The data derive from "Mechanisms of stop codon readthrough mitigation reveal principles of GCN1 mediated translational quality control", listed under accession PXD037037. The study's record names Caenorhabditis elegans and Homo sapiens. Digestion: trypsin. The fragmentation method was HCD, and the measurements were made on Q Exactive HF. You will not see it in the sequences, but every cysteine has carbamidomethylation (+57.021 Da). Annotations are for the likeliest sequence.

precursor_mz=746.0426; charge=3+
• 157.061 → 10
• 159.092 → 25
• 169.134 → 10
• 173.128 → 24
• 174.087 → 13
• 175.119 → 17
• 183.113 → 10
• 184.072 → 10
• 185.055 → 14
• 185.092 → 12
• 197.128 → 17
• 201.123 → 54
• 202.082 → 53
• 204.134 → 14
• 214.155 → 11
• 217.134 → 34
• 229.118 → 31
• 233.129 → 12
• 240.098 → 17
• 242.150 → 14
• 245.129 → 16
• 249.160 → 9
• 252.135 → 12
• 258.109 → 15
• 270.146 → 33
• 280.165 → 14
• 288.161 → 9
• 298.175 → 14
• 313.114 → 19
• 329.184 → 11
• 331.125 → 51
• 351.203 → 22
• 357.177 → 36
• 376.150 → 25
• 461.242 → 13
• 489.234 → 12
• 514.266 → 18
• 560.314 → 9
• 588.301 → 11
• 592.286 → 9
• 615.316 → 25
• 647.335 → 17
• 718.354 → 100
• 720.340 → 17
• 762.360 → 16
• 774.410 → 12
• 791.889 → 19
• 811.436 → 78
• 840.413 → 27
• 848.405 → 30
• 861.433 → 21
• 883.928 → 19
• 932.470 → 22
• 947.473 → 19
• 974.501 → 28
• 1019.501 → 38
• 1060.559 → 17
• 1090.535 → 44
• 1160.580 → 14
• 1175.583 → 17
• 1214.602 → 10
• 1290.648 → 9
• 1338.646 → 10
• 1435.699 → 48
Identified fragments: {"718.354": "y11 2+", "201.123": "a2", "1435.699": "y11", "357.177": "b3", "229.118": "b2", "848.405": "y6", "840.413": "y13 2+", "376.150": "PYD internal", "791.889": "y12 2+", "883.928": "y14 2+", "947.473": "y7", "720.340": "y5", "1175.583": "y9", "1060.559": "y8", "280.165": "LSP-H2O internal", "298.175": "LSP internal", "489.234": "PYDL internal", "588.301": "y9 2+", "329.184": "a3", "1338.646": "y10", "592.286": "y4"}
Sequence: VEQLSPFPYDLVQQECRK
Certainty: almost certain
Mods: only the fixed ones
Elemental formula: C99H154N26O31S
Intensity explained: 38%
Bonds covered: 13 of 17
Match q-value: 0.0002
Protein: 2-oxoglutarate dehydrogenase, mitochondrial (ogdh-1, O61199)
Species: Caenorhabditis elegans
Measured neutral mass: 2235.106 Da
Residues the ladder does not order: V1-E2, E15-K18